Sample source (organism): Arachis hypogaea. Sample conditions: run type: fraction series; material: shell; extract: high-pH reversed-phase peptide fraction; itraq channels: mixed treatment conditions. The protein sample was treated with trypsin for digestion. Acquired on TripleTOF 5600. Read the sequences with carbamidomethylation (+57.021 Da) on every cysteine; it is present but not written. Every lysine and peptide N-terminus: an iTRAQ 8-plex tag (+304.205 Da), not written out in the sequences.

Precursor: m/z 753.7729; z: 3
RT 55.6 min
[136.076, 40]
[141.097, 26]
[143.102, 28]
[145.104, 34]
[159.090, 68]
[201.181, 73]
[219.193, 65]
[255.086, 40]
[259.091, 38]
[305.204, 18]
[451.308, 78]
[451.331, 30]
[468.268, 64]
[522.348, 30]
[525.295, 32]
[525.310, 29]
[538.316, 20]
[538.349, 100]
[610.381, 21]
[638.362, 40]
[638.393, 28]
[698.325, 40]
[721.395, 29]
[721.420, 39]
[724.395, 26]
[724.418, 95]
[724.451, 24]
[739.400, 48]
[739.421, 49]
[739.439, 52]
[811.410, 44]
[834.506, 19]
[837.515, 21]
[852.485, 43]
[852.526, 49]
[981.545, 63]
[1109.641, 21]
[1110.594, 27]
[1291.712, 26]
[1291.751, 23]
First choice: YGLTLEQLSLLWSK, secure
Formula: C92[13C]14H171N23[15N]2O28
Calculated monoisotopic mass: 2258.3136 Da
Share of listed intensity explained: 48%
Cleavages seen: 10 of 13
Neutral mass: 2258.297 Da
Explained peaks:
[136.076, 40] immonium Y
[141.097, 26] none
[143.102, 28] none
[145.104, 34] none
[159.090, 68] immonium W
[201.181, 73] none
[219.193, 65] none
[255.086, 40] none
[259.091, 38] none
[305.204, 18] none
[451.308, 78] y1
[451.331, 30] none
[468.268, 64] b1
[522.348, 30] none
[525.295, 32] b2
[525.310, 29] none
[538.316, 20] none
[538.349, 100] y2
[610.381, 21] a3
[638.362, 40] none
[638.393, 28] b3
[698.325, 40] none
[721.395, 29] none
[721.420, 39] b4-H2O
[724.395, 26] none
[724.418, 95] y3
[724.451, 24] none
[739.400, 48] none
[739.421, 49] b4
[739.439, 52] none
[811.410, 44] none
[834.506, 19] b5-H2O
[837.515, 21] y4
[852.485, 43] none
[852.526, 49] b5
[981.545, 63] b6
[1109.641, 21] none
[1110.594, 27] none
[1291.712, 26] b9-H2O
[1291.751, 23] none